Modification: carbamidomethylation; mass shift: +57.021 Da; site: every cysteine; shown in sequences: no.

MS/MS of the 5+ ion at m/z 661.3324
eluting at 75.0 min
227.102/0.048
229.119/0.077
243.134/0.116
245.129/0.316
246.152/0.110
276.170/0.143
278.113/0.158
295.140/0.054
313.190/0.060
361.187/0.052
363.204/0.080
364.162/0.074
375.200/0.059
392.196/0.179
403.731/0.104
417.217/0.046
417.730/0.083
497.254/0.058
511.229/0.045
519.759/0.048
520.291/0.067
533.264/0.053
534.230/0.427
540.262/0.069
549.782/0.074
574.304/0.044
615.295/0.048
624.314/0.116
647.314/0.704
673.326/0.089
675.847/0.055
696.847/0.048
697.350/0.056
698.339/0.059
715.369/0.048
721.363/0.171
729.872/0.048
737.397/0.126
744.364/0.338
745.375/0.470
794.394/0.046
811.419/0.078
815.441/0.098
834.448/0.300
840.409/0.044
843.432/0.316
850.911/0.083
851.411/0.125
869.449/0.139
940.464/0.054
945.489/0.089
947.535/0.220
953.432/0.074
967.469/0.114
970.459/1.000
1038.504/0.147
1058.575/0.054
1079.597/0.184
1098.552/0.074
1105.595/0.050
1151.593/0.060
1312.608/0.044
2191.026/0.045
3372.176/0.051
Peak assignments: 246.15 y(2) +AR, 375.20 y(3) +E, 533.26 y(5) +SA, 970.46 y(9), 1098.55 y(10) +K, 549.78 y(10)++, 696.85 y(12)++ +FF, 745.38 y(13)++ +P, 497.25 y(13)+++, 534.23 b(4), 647.31 b(5) +I, 744.36 b(6) +P, 843.43 b(7) +V, 850.91 b(14)++, 953.43 y(9)-NH3, 815.44 a(7), 227.10 int(PE), 229.12 int(DI), 243.13 int(EL), 245.13 int(PF), 276.17 int(FK), 392.20 int(PFF), 520.29 int(PFFK), 698.34 int(PVKDEE), 697.35 y(12)++ isotope, 851.41 b(14)++ isotope
Sequence: DRFDIPVKDEELENLPFFKPEPNSAEAR, 90%
Modifications: none
Molecular formula: C148H224N38O48
Matched intensity: 61%
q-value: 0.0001
Precursor neutral mass: 3301.626 Da
Stretches of unproven order: D1-D4, K8-N14, P20-N23, S24-A25, A27-R28

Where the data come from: Protease used: trypsin. Spectra were recorded on Q Exactive using HCD fragmentation.